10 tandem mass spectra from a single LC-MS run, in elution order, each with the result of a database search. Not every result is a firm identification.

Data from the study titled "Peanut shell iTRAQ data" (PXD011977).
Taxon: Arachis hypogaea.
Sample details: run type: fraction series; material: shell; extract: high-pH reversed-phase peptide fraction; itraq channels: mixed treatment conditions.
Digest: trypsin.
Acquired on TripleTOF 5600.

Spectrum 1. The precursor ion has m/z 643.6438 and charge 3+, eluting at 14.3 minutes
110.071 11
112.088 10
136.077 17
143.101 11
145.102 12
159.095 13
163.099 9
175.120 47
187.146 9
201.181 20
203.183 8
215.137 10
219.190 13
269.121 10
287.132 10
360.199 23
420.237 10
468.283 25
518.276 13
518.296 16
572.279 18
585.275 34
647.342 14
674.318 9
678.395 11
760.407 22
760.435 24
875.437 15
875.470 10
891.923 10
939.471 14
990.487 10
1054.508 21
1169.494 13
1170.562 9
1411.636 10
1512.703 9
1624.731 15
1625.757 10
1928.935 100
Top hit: [iTRAQ8plex]-YAREDDDLETLER
Confidence in the match: confident, 99%
Error: -17.3 ppm; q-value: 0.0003; Order taken from the database: A2-D5, L11-E12
Fragment assignments: 112.088: imm R-NH3, 136.077: imm Y, 175.120: y1, 287.132: y2-NH3, 468.283: b1, 518.296: y4, 585.275: b7++, 647.342: y5, 678.395: b3-NH3, 760.407: y6, 875.437: y7, 939.471: b5, 990.487: y8, 1054.508: b6, 1512.703: b10

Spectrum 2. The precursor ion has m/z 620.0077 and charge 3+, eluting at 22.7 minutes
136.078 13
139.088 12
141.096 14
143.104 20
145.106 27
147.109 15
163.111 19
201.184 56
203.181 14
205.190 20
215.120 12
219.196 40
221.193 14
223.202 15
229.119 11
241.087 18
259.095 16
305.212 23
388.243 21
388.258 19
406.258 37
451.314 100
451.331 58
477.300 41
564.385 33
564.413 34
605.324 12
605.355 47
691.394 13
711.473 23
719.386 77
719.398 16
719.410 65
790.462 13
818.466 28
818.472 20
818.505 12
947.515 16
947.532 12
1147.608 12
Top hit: [iTRAQ8plex]-TAQNVEEAFIK[iTRAQ8plex]
Confidence in the match: confident, 99%
Error: -23.9 ppm; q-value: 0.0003; Order taken from the database: E7-A8
Fragment assignments: 305.212: tag ion, 406.258: b1, 451.314: y1, 477.300: b2, 564.413: y2, 605.355: b3, 691.394: y9++, 711.473: y3, 719.398: b4, 818.466: b5, 947.515: b6, 1147.608: b8

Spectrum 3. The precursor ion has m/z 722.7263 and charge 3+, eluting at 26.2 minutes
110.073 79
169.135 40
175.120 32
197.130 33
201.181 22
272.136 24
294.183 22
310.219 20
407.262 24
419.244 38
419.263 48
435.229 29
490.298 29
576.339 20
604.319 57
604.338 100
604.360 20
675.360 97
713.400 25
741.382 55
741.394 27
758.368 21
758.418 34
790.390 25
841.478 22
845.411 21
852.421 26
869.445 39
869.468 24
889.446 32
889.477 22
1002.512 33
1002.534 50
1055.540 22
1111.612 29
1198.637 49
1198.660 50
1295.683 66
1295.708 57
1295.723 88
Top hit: [iTRAQ8plex]-DRFFLQPLSPSEAAQR
Confidence in the match: probable, 90%
Error: +1.6 ppm; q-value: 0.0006; Order taken from the database: D1-R2, F3-Q6, P7-L8, P10-Q15
Fragment assignments: 175.120: y1, 576.339: b2, 758.368: y7, 845.411: y8, 1055.540: y10, 1111.612: b6
Probably co-isolated: [iTRAQ8plex]-NANHQPPVLVDLSWNR (3+, m/z 722.06): 741.394: b4, 869.445: b5, 889.446: y7, 1002.534: y8, 1295.708: y11

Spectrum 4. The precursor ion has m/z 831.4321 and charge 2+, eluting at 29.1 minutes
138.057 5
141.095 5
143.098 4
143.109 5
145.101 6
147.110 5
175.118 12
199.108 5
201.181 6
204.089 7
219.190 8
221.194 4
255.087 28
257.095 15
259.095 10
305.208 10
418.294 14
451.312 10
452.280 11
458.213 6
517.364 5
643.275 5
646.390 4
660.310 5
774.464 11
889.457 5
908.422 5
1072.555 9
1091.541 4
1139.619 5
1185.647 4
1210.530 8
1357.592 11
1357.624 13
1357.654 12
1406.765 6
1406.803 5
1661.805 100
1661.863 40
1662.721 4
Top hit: [iTRAQ8plex]-FSTNTFPSWDR
Confidence in the match: probable, 90%
Error: +20.7 ppm; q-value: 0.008; Order taken from the database: S2-N4, T5-F6, P7-D10
Fragment assignments: 175.118: y1, 452.280: b1, 458.213: y3-H2O, 643.275: y5-NH3, 660.310: y5, 908.422: y7

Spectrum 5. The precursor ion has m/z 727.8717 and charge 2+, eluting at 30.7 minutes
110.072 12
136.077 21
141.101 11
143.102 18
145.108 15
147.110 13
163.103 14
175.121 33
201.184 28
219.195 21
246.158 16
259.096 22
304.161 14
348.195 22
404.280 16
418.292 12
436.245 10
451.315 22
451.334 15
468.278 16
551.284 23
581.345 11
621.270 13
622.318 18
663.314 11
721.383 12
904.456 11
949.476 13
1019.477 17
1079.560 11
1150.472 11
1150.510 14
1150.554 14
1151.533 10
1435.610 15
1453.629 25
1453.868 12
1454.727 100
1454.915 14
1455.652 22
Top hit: [iTRAQ8plex]-MDAVLDMEAR
Confidence in the match: confident, 99%
Error: +5.3 ppm; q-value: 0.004; Order taken from the database: D6-E8
Fragment assignments: 175.121: y1, 246.158: y2, 436.245: b1, 551.284: b2, 621.270: y5, 622.318: b3, 721.383: b4, 904.456: y8, 1019.477: y9, 1454.727: p

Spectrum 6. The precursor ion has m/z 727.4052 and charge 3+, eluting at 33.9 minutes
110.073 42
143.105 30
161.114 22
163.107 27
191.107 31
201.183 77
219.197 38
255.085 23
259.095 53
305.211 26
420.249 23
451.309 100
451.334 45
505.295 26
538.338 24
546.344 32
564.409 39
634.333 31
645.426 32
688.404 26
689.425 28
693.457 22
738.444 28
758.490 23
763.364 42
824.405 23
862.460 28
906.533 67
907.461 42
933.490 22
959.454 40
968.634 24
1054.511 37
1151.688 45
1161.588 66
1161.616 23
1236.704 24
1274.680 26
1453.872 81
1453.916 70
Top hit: [iTRAQ8plex]-AEEEVALDIPATWK[iTRAQ8plex]
Confidence in the match: confident, 99%
Error: -2.2 ppm; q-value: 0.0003; Order taken from the database: A1-E2, L7-D8, P10-A11, T12-K14
Fragment assignments: 305.211: tag ion, 505.295: b2, 634.333: b3, 738.444: y3, 763.364: b4, 862.460: b5, 906.533: y5, 933.490: b6, 1161.588: b8, 1274.680: b9

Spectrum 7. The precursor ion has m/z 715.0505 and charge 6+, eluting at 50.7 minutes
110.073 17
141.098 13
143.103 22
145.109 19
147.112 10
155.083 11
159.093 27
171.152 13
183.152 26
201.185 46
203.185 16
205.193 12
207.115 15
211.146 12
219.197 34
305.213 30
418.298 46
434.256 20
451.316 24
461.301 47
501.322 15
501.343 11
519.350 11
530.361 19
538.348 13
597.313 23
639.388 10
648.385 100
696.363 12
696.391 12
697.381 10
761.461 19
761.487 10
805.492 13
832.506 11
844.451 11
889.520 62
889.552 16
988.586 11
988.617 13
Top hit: [iTRAQ8plex]-ITEIAGVVVSFDPK[iTRAQ8plex]PIQGDWNGAGAHTNYSTK[iTRAQ8plex]
Confidence in the match: probable, 90%
Error: -8.2 ppm; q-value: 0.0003; Order taken from the database: V8-Y29, S30-T31
Fragment assignments: 110.073: imm H, 159.093: imm W, 305.213: tag ion, 418.298: b1, 451.316: y1, 501.343: b2-H2O, 519.350: b2, 530.361: internal PK[iTRAQ8plex], 639.388: y3, 648.385: b3, 761.461: b4, 832.506: b5, 889.520: b6, 988.586: b7

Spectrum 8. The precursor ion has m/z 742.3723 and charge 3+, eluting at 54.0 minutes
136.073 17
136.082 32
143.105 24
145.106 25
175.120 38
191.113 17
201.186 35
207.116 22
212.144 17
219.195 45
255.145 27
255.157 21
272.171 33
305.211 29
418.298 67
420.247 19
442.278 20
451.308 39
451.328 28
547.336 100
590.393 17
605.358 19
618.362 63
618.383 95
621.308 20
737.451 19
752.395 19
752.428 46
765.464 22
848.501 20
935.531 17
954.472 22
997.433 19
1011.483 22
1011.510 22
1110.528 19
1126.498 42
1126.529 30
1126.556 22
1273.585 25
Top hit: [iTRAQ8plex]-LEAFTSFNGSDFYGLPR
Confidence in the match: confident, 99%
Error: -7.0 ppm; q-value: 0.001; Order taken from the database: F4-N8, S10-D11, F12-Y13, G14-L15
Fragment assignments: 136.073: imm Y, 175.120: y1, 255.145: y2-NH3, 272.171: y2, 305.211: tag ion, 418.298: b1, 442.278: y4, 547.336: b2, 590.393: a3, 618.383: b3, 752.395: y6, 935.531: b6-H2O, 954.472: y8, 1011.483: y9

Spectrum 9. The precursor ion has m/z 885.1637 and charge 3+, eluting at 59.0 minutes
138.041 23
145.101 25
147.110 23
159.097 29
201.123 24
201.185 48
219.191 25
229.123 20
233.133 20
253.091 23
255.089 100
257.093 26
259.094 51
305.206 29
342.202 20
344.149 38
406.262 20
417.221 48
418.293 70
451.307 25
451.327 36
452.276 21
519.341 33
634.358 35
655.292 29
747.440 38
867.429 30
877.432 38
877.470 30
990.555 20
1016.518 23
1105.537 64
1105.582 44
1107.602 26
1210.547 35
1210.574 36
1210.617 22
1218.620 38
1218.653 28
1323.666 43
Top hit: [iTRAQ8plex]-ILTDILGLEDHLGDMDFK[iTRAQ8plex]
Confidence in the match: possible, 60%
Other possibilities: [iTRAQ8plex]-NRSNPVRPVRTNC[Carbamidomethyl]LSFK[iTRAQ8plex] (unlikely, 5%)
More than one peptide fits the precursor and some of the fragments.
Fragment assignments for the first candidate: 418.293: b1, 451.327: y1, 1016.518: y6

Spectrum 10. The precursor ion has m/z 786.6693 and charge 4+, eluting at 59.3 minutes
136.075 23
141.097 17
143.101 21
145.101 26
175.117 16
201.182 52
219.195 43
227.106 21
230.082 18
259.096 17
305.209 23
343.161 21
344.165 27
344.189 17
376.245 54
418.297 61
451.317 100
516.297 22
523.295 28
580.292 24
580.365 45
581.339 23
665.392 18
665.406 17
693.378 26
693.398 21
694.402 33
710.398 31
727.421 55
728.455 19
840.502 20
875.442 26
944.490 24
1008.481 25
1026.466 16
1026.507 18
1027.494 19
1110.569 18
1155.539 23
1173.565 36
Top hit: [iTRAQ8plex]-IYELGGPEIFTIHELAELM[Oxidation]YDTIR
Confidence in the match: possible, 45%
Other possibilities: [iTRAQ8plex]-ALQGLDPRTTASMFVNARC[Carbamidomethyl]IGEK[iTRAQ8plex] (unlikely, 10%)
More than one peptide fits the precursor and some of the fragments.
Fragment assignments for the first candidate: 136.075: imm Y, 175.117: y1, 418.297: b1, 710.398: b3